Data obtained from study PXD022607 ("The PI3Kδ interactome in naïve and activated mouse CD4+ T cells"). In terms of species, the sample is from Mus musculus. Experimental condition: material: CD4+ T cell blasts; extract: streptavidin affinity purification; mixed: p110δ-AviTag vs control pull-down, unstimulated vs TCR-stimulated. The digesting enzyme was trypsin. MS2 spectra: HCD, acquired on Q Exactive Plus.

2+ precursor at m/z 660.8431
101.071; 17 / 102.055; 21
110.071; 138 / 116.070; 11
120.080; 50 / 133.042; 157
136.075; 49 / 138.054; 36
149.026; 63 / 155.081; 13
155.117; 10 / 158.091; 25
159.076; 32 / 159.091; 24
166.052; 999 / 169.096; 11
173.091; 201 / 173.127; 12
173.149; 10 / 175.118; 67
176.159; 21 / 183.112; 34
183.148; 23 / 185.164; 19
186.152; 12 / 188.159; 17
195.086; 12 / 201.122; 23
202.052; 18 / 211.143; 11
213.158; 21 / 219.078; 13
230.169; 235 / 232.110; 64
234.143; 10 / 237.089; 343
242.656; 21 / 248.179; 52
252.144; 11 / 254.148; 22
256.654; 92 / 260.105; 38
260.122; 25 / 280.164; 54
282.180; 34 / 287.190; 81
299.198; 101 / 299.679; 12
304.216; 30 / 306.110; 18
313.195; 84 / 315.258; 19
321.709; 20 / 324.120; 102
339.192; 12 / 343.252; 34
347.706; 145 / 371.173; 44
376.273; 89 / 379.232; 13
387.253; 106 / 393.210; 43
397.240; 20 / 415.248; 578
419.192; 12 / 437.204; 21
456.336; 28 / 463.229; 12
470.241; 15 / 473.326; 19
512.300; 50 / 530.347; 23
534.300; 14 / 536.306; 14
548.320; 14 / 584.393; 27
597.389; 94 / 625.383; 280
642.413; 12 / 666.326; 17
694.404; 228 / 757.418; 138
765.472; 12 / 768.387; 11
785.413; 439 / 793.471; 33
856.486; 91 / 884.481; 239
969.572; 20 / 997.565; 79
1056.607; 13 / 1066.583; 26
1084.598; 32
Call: [TMT6plex]-GQPLC[Carbamidomethyl]VLSAM[Oxidation] 99%
Molecular formula: C53[13C]4H98N13[15N]O17S2
Theoretical neutral mass: 1319.6780 Da
Precursor mass error: -4.8 ppm
Share of listed intensity explained: 71%
Backbone bonds with an ion: 9 of 9
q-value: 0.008
Ion assignments: 101.071 Imm-Q, 102.055 y1-64, 133.042 Imm-C(cam), 159.076 SA internal, 166.052 y1, 173.091 y2-64, 173.127 LS-28 internal, 183.112 LS-18 internal, 183.148 PL-28 internal, 185.164 VL-28 internal, 201.122 LS internal, 211.143 PL internal, 213.158 VL internal, 219.078 y2-18, 230.169 whole tag, 232.110 C[Carbamidomethyl]V-28 internal, 237.089 y2, 260.105 C[Carbamidomethyl]V internal, 260.122 y3-64, 287.190 b1, 306.110 y3-18, 324.120 y3, 371.173 PLC[Carbamidomethyl] internal, 387.253 a2, 397.240 b2-18, 415.248 b2, 419.192 y4-18, 437.204 y4, 470.241 PLC[Carbamidomethyl]V internal, 512.300 b3, 597.389 a4, 625.383 b4, 757.418 a5, 768.387 b5-17, 785.413 b5, 856.486 a6, 884.481 b6, 969.572 a7, 997.565 b7, 1056.607 a8, 1066.583 b8-18, 1084.598 b8